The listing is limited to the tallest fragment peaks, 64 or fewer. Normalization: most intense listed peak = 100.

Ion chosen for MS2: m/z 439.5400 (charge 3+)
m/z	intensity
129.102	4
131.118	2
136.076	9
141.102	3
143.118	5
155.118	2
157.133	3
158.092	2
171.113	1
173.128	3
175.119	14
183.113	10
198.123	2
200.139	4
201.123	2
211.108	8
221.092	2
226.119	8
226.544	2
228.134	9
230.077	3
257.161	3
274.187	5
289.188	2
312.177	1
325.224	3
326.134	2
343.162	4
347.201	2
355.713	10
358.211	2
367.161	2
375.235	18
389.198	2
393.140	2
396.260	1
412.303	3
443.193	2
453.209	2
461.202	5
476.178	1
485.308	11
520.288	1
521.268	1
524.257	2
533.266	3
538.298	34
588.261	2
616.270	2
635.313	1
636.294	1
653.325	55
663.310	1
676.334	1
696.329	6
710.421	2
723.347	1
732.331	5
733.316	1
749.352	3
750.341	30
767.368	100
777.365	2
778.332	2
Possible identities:
* HSIDYLM[+15.9949]EHR, 0.55
Peaks accounted for: y1 at 175.119 | y2 at 312.177 | y4 at 588.261 | b4 at 453.209 | b5 at 616.270 | y1-NH3 at 158.092 | y4-CH4SO at 524.257 | imm(Y) at 136.076

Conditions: Organism of origin: Fervidobacterium pennivorans DSM 9078. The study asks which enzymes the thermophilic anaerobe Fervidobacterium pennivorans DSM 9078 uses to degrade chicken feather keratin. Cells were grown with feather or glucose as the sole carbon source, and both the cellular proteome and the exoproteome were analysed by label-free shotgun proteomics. Recorded for this sample: strain: DSM 9078; genome: CP003260. For digestion, trypsin was used. Mass spectrometer used: Orbitrap Exploris 480.